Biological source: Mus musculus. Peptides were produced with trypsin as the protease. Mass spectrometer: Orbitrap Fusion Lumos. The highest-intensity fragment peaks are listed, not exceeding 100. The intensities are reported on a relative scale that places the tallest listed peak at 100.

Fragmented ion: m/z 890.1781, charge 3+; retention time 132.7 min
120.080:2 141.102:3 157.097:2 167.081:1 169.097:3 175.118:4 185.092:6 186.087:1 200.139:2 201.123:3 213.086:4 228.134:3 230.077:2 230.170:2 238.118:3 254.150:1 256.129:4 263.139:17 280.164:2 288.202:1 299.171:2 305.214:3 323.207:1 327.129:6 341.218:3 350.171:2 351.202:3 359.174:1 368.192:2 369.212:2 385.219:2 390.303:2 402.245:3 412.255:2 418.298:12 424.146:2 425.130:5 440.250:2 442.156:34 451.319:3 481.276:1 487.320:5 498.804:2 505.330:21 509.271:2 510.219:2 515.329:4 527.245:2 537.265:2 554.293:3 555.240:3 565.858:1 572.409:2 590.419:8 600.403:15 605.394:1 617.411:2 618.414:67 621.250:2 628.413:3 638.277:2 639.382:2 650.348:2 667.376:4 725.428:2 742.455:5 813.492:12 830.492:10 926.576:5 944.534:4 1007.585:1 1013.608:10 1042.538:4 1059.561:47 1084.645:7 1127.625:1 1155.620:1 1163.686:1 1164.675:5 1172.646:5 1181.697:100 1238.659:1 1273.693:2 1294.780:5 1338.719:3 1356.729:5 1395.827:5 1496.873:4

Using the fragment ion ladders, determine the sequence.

Since the precursor at m/z 890.1781 has charge 3+, its neutral mass is 2667.512 Da.

y ladder, read from the C-terminal end, beginning with water plus a proton (19.018):
y1 175.118: +156.100 = R
y2 288.202: +113.084 = L/I
y3 402.245: +114.043 = N
y4 515.329: +113.084 = L/I
y5 628.413: +113.084 = L/I
y6 742.455: +114.042 = N
y7 813.492: +71.037 = A
y8 926.576: +113.084 = L/I
y9 1013.608: +87.032 = S
y10 1084.645: +71.037 = A
y11 1181.697: +97.052 = P
y12 1294.780: +113.083 = L/I
y13 1395.827: +101.047 = T
y14 1496.873: +101.046 = T
Subtract the last y ion from the whole peptide (MH+): 1171.65 = unidentified residues

In the b series, reading runs from the N-terminus and begins at a proton (1.007):
b1 418.298: +417.291 = L/I with the terminal +304.21
b2 505.330: +87.032 = S
b3 618.414: +113.084 = L/I
b5 830.492: +212.078 = a mass that would fit D + P
b6 944.534: +114.042 = N
b7 1059.561: +115.027 = D
b8 1172.646: +113.085 = L/I
b9 1273.693: +101.047 = T

What the steps support is (+304.21)-LSL[212.078 Da]NDLTTLPASLANLLNLR; they leave the rest open. I and L are not distinguished.

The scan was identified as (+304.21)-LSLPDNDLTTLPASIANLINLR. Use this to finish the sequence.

PD weighs 212.080, for the gap of 212.078.
Calculated mass 2667.513 Da; observed 2667.512 Da.

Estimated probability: 99%
Explained peaks: 1181.697 y11, 618.414 b3, 1059.561 b7, 442.156 internal-PDND, 505.330 b2, 600.403 b3-H2O, 418.298 b1, 813.492 y7, 830.492 b5, 1013.608 y9, 590.419 a3, 1084.645 y10, 185.092 internal-PD-CO, 327.129 internal-PDN, 1294.780 y12, 1395.827 y13, 742.455 y6, 1356.729 b10-H2O, 1164.675 y11-NH3, 487.320 b2-H2O, 1172.646 b8, 926.576 y8, 256.129 internal-PAS, 515.329 y4, 213.086 internal-PD, 175.118 y1, 1042.538 b7-NH3, 1496.873 y14, 944.534 b6, 238.118 internal-PAS-H2O, 228.134 internal-NL, 402.245 y3, 555.240 internal-PDNDL, 305.214 intact tag, 341.218 internal-NLI, 628.413 y5, 554.293 internal-PASIAN, 169.097 internal-PA, 141.102 internal-PA-CO, 201.123 internal-SL, 299.171 internal-IAN, 385.219 y3-NH3, 412.255 internal-IANL, 369.212 internal-LPAS, 440.250 internal-PASIA, 390.303 a1, 639.382 y12-NH3²⁺, 1273.693 b9, 725.428 y6-NH3, 230.077 internal-DN, 200.139 internal-NL-CO, 288.202 y2, 1163.686 y11-H2O, 1155.620 b8-NH3, 186.087 internal-AN